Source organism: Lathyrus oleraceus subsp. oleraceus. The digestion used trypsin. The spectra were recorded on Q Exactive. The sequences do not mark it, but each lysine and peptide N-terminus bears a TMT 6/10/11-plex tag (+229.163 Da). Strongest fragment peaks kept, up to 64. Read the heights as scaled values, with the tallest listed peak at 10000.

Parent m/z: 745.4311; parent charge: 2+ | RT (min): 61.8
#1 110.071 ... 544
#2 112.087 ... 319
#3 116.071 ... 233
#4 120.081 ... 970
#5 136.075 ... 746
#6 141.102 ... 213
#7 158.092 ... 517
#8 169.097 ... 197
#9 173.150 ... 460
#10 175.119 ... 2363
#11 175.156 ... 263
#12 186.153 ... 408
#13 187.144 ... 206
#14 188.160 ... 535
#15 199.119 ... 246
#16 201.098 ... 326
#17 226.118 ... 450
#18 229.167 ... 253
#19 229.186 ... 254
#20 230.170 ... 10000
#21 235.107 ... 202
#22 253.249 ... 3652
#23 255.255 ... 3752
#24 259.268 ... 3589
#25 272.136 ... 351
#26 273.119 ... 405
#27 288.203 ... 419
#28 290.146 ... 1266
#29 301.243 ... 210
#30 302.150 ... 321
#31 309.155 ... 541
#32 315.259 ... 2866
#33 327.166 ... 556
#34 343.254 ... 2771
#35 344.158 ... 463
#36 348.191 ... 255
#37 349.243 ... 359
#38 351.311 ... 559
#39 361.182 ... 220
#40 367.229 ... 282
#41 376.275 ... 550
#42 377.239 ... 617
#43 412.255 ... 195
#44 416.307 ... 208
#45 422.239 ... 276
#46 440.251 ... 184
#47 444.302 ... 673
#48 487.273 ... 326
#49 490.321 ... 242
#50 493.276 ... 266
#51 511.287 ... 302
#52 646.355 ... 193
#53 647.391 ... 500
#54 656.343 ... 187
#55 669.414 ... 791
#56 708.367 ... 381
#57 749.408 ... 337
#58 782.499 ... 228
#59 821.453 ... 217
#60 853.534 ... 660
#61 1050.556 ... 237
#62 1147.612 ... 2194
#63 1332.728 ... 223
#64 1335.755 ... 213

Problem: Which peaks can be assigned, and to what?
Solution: 112.087 R-NH3 immonium, 136.075 Y immonium, 158.092 y1-NH3, 175.119 y1, 226.118 PAG internal, 230.170 intact tag, 272.136 y2-H2O, 273.119 y2-NH3, 290.146 y2, 315.259 a1, 327.166 PAGT internal, 343.254 b1, 344.158 y3-NH3, 348.191 IAY internal, 361.182 y3, 440.251 PAGTI internal, 511.287 PAGTIA internal, 669.414 b5, 708.367 y6, 782.499 b6, 821.453 y7, 853.534 b7, 1050.556 y10, 1147.612 y11

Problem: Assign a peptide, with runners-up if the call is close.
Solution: LPAGTIAYLAN(+0.98)R, 0.99

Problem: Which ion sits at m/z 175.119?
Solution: Assignment for m/z 175.119: y1, i.e. the last residue (R), charge 1+.